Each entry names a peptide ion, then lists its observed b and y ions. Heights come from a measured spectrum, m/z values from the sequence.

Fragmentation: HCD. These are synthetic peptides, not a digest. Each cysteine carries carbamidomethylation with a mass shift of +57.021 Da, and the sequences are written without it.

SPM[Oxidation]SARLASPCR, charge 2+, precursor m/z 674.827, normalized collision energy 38
175.119 100.00 y1
185.092 40.70 b2
430.232 10.19 y7++
432.202 44.85 y3
465.751 47.14 y8++
509.267 44.09 y9++
519.234 41.97 y4
590.271 57.42 y5
703.356 67.97 y6
830.419 8.11 b8
917.451 11.78 b9

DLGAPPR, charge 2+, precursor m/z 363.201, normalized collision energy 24
175.119 4.33 y1
220.634 21.67 y4++
229.118 21.13 b2
249.145 13.84 y5++
272.172 7.19 y2
286.140 3.86 b3
440.262 31.23 y4
497.283 100.00 y5

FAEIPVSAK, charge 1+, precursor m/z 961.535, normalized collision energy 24
305.182 5.79 y3
348.155 10.07 b3
461.239 10.30 b4
501.303 100.00 y5
558.292 4.44 b5
614.387 18.29 y6
657.361 6.82 b6
743.430 5.73 y7
744.393 5.87 b7
815.430 15.12 b8

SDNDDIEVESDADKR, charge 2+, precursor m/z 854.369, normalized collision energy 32
175.119 19.02 y1
203.066 10.47 b2
303.214 71.44 y2
317.109 8.53 b3
410.693 2.04 y7++
418.241 3.84 y3
432.136 18.46 b4
460.228 2.37 y8++
489.278 17.05 y4
524.749 2.85 y9++
547.163 40.01 b5
581.291 2.91 y10++
604.305 9.80 y5
638.804 8.97 y11++
660.247 11.43 b6
691.337 36.13 y6
696.318 4.58 y12++
753.339 16.74 y13++
789.290 10.79 b7
810.853 2.56 y14++
820.380 65.77 y7
888.358 2.24 b8
919.448 60.06 y8
1017.401 3.01 b9
1048.491 100.00 y9
1161.575 31.35 y10
1276.602 18.44 y11
1391.629 8.27 y12

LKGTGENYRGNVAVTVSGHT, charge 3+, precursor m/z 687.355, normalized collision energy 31
120.066 1.36 y1
242.186 27.00 b2
257.124 14.59 y2
299.208 3.20 b3
301.151 0.73 y6++
314.146 7.64 y3
400.255 1.46 b4
401.178 15.36 y4
500.246 4.90 y5
510.267 1.18 b9++
586.320 1.02 b6
595.799 2.84 b11++
601.294 14.29 y6
645.333 4.36 b12++
680.852 9.17 y13++
700.362 6.15 y7
730.386 7.77 b14++
737.873 3.64 y14++
771.400 7.06 y8
780.910 6.43 b15++
802.395 1.88 y15++
830.444 2.29 b16++
830.906 12.33 y16++
873.960 1.84 b17++
881.429 8.52 y17++
902.471 8.86 b18++
909.940 100.00 y18++
973.988 4.05 y19++
1041.532 1.36 y11
1190.591 1.47 b11

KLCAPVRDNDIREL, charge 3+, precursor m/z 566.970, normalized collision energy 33
132.102 2.89 y1
201.612 0.14 b3++
242.186 8.36 b2
261.145 0.68 y2
285.657 0.30 b5++
402.217 2.42 b3
413.242 0.65 b7++
417.246 11.52 y3
470.755 1.28 b8++
473.254 3.54 b4
515.767 1.02 y8++
527.777 0.46 b9++
530.330 68.70 y4
565.302 0.78 y9++
570.307 0.62 b5
585.290 15.36 b10++
613.828 20.56 y10++
641.832 1.31 b11++
645.357 1.27 y5
649.347 22.19 y11++
669.375 0.59 b6
729.362 100.00 y12++
759.400 3.61 y6
785.904 62.26 y13++
874.427 1.85 y7

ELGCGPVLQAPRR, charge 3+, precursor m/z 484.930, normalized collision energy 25
175.119 1.04 y1
243.134 4.34 b2
250.159 0.98 y4++
314.188 1.95 y5++
370.730 6.06 y6++
420.264 1.52 y7++
468.791 32.13 y8++
497.301 100.00 y9++
499.310 0.30 y4
577.317 17.54 y10++
605.827 96.34 y11++
614.260 0.37 b6
627.369 0.36 y5
662.369 2.10 y12++

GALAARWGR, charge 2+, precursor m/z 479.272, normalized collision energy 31
129.066 26.05 b2
175.119 56.59 y1
232.140 15.58 y2
242.150 100.00 b3
313.187 28.44 b4
323.183 5.26 y5++
358.701 21.35 y6++
384.224 5.44 b5
415.243 48.27 y7++
418.220 60.25 y3
450.762 14.99 y8++
540.325 20.54 b6
645.358 20.78 y5
716.395 25.10 y6
783.426 47.05 b8

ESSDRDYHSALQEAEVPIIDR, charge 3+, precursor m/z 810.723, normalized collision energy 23
175.119 12.32 y1
290.146 6.47 y2
307.187 5.28 y5++
356.721 1.45 y6++
403.230 5.02 y3
419.141 1.18 b4
495.699 14.83 b8++
516.314 1.36 y4
539.215 21.28 b9++
574.734 44.63 b10++
575.242 23.95 b5
585.312 7.56 y10++
613.367 100.00 y5
631.276 66.16 b11++
641.854 3.66 y11++
690.269 17.11 b6
695.305 74.37 b12++
712.435 28.30 y6
720.888 1.97 y13++
759.826 83.06 b13++
789.418 5.15 y14++
795.345 59.28 b14++
841.478 38.70 y7
853.332 3.18 b7
859.866 50.93 b15++
870.949 10.14 y15++
909.400 50.63 b16++
912.515 38.40 y8
990.391 7.63 b8
1006.513 1.35 y17++
1014.469 1.61 b18++
1041.557 30.49 y9
1071.011 2.13 b19++
1077.423 1.25 b9
1128.524 3.49 b20++
1148.460 3.53 b10
1169.616 21.17 y10
1261.544 5.36 b11
1282.700 7.80 y11
1353.737 3.12 y12
1440.769 2.31 y13